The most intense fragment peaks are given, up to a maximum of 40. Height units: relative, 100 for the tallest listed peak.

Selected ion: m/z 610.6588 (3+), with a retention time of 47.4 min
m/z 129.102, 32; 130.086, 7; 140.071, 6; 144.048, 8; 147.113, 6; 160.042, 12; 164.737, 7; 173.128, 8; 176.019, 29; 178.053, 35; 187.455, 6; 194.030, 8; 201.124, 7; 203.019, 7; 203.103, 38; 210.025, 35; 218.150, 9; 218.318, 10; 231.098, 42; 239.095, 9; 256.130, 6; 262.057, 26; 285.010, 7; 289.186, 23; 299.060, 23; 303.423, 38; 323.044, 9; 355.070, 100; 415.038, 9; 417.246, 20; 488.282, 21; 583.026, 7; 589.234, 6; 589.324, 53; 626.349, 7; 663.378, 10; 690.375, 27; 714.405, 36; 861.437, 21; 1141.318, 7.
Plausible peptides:
1. TEIKIEPGTGNTTAGAAAK, probability 99%
Modifications: none
Explained intensity: 45%
Backbone bonds with an ion: 10 of 18
Observed mass: 1828.955 Da
Explained peaks: 147.11 [y1+] | 218.15 [y2+] | 289.19 [y3+] | 417.25 [y5+] | 488.28 [y6+] | 589.32 [y7+] | 690.38 [y8+] | 861.44 [y10+] | 231.10 [b2+] | 714.41 [b6+] | 129.10 [y1-H2O+] | 130.09 [y1-NH3+] | 201.12 [y2-NH3+] | 203.10 [a2+] | 256.13 [int. PGT]

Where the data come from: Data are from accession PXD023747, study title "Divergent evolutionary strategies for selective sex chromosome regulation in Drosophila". Organism(s): Drosophila virilis. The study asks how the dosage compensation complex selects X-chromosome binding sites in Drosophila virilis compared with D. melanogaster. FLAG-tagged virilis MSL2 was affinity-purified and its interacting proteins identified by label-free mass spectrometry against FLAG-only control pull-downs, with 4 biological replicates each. Conditions of this sample: treatment: FLAG-only control pull-down; extract: anti-FLAG affinity purification, on-bead tryptic digest. Digested with trypsin. MS2 spectra: HCD, acquired on Q Exactive HF.